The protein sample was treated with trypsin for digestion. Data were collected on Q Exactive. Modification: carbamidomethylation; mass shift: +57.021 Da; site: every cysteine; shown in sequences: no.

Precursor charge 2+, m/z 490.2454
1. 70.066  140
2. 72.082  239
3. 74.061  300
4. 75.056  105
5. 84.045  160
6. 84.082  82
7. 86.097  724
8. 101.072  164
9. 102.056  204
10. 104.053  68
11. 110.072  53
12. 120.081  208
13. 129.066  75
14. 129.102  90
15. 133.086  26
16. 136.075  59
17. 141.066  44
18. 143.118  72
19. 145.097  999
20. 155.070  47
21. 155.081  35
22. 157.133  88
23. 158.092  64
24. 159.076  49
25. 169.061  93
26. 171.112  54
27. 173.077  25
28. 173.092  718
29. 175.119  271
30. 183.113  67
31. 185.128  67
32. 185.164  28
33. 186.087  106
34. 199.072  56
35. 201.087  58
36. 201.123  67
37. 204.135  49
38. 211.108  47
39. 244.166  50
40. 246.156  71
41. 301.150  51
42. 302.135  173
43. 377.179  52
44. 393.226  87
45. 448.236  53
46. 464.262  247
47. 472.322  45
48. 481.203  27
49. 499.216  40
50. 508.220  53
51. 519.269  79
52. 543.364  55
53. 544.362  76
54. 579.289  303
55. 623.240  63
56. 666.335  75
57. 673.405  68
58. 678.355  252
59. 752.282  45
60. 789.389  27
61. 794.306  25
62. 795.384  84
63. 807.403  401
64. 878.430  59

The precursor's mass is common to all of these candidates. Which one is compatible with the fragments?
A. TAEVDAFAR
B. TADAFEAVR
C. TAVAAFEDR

Choice A (TAEVDAFAR).

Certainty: 99%
Peak annotations:
* 72.082 = imm(V)
* 74.061 = a1
* 84.045 = imm(E-H2O)
* 102.056 = imm(E)
* 120.081 = imm(F)
* 145.097 = a2
* 155.081 = b2-H2O
* 158.092 = y1-NH3
* 173.092 = b2
* 175.119 = y1
* 201.087 = AE internal
* 246.156 = y2
* 302.135 = b3
* 393.226 = y3
* 464.262 = y4
* 579.289 = y5
* 678.355 = y6
* 789.389 = y7-H2O
* 807.403 = y7
* 878.430 = y8